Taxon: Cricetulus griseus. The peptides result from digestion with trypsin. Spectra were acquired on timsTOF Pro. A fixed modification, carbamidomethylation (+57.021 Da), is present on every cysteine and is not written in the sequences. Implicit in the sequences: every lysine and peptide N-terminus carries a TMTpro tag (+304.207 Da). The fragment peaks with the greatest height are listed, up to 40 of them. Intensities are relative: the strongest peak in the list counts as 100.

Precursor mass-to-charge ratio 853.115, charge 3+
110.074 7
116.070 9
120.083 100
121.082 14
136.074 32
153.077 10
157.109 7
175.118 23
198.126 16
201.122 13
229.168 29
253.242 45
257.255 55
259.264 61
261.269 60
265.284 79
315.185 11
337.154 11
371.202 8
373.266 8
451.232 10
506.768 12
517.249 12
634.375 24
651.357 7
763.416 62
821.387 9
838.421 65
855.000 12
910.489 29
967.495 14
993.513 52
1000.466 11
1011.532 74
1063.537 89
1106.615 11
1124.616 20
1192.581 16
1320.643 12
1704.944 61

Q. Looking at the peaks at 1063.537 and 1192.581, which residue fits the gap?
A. Difference 129.044, in line with glutamate (E) (residue mass 129.043).

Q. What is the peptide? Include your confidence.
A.
* TLDEFTIIQEPQPQYQFR, 0.99

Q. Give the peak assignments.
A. 120.083 is Imm-F, 136.074 is Imm-Y, 157.109 is y1-H2O, 175.118 is y1, 451.232 is internal-PQPQ, 634.375 is b3, 763.416 is b4, 821.387 is y6-NH3, 838.421 is y6, 910.489 is b5, 993.513 is b6-H2O, 1011.532 is b6, 1063.537 is y8, 1106.615 is b7-H2O, 1124.616 is b7, 1192.581 is y9, 1320.643 is y10

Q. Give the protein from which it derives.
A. Complement C1r subcomponent (C1r, G3GUR1), residues 314 to 331.

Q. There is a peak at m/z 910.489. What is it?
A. The ion b5 accounts for m/z 910.489: the first 5 residues (TLDEF), charge 1+.